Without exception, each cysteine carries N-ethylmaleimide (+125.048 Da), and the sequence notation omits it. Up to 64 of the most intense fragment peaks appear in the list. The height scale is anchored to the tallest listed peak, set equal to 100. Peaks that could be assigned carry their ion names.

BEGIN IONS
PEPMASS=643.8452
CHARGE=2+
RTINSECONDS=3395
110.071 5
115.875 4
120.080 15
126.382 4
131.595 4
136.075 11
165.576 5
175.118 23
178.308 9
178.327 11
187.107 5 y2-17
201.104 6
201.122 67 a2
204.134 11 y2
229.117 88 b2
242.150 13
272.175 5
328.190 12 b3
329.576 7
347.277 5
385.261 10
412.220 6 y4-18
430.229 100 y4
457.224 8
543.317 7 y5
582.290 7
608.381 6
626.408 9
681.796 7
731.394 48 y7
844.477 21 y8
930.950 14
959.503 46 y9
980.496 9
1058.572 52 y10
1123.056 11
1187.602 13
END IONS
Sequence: VEVDLSTIPEGK [confident]
Modified residues: none; Chemical formula: C56H95N13O21; Precursor error: -0.5 ppm; Intensity explained: 68%; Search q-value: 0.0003

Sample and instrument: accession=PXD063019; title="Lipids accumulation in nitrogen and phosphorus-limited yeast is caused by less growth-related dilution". The study covers Yarrowia lipolytica and Rhodotorula toruloides. Experimental condition: strain: IFO0880; material: cells; method: label-free data-dependent acquisition, Orbitrap Fusion Lumos. Digestion enzyme: trypsin. Frag. method: HCD.